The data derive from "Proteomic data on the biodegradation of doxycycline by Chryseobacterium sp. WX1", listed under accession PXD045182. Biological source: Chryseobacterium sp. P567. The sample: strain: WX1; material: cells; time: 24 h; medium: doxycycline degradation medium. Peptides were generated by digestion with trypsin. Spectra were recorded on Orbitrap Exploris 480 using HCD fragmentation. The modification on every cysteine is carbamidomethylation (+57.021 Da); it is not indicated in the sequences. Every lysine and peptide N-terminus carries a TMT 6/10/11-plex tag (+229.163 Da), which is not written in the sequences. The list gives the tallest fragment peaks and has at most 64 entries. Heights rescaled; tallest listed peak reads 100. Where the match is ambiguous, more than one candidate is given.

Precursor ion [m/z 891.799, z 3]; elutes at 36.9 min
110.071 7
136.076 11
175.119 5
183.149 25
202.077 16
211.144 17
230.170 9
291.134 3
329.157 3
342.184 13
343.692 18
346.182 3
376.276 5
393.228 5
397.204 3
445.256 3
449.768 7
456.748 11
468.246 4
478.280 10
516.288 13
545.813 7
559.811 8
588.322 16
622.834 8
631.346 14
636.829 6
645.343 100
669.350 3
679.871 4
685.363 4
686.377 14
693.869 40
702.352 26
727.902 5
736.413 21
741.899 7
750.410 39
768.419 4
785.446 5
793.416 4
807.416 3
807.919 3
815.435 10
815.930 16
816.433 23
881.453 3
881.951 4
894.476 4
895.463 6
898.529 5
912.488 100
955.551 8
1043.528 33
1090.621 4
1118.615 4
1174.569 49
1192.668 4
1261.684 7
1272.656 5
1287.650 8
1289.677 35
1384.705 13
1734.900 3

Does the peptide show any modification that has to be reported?
No, nothing to report.

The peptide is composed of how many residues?
Peptide length = 23 residues.

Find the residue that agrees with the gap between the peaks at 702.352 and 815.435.
The distance between the peaks is 113.083, which fits the residue mass of leucine or isoleucine (L/I), 113.084.

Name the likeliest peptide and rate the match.
RGQDVIGYGNPIMMPIGEAVNGR [very strong, 99%]

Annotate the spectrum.
  136.076 imm. Y
  175.119 y_1
  183.149 internal PI-CO
  211.144 internal PI
  230.170 tag ion
  329.157 y_3-NH3
  342.184 internal PIM
  343.692 b_4++
  346.182 y_3
  393.228 b_5++
  397.204 internal PIGE
  445.256 y_4
  449.768 b_6++
  456.748 y_9++
  468.246 internal PIGEA
  478.280 b_7++
  516.288 y_5
  559.811 b_8++
  588.322 b_9++
  636.829 b_10-NH3++
  669.350 b_4-NH3
  686.377 b_4
  693.869 b_11++
  702.352 y_7
  741.899 b_12-NH3++
  750.410 b_12++
  768.419 b_5-NH3
  785.446 b_5
  807.416 b_13-NH3++
  807.919 b_13-NH3++ isotope
  815.435 y_8
  815.930 b_13++
  816.433 b_13++ isotope
  881.453 b_14++
  881.951 b_14++ isotope
  894.476 y_9-H2O
  895.463 y_9-NH3
  898.529 b_6
  912.488 y_9
  955.551 b_7
  1043.528 y_10
  1090.621 a_8
  1118.615 b_8
  1174.569 y_11
  1261.684 a_10
  1272.656 b_10-NH3
  1287.650 y_12
  1289.677 b_10
  1384.705 y_13